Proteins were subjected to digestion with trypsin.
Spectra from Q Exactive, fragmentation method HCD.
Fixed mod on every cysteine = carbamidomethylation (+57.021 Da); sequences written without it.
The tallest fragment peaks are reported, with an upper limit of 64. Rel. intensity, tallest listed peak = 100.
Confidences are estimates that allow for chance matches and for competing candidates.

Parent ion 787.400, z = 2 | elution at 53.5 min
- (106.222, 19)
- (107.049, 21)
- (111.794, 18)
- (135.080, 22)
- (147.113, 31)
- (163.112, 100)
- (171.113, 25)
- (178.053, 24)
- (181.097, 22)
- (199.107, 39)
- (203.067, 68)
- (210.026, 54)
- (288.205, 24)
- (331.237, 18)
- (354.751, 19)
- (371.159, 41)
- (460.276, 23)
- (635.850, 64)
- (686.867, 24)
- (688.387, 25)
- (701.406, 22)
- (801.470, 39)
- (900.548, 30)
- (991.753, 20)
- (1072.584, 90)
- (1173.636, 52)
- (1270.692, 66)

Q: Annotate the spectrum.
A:
m/z 147.113: y1 +K
m/z 331.237: y3 +AL
m/z 460.276: y4 +E
m/z 688.387: y6 +LD
m/z 801.470: y7 +L
m/z 900.548: y8 +V
m/z 1072.584: y10 +GD
m/z 1173.636: y11 +T
m/z 1270.692: y12 +P
m/z 635.850: y12++
m/z 203.067: b2 +SD
m/z 171.113: int(TP-CO)
m/z 181.097: int(TP-H2O)
m/z 199.107: int(TP)
m/z 371.159: int(PTGD)

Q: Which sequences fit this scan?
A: SDTPTGDVLLDEALK [99%]

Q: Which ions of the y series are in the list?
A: y1, y3, y4, y6, y7, y8, y10, y11 and y12.

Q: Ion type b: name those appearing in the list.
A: b2.

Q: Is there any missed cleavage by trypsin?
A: None present.

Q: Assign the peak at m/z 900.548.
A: Peak at m/z 900.548, assigned y8: the last 8 residues (VLLDEALK), charge 1+.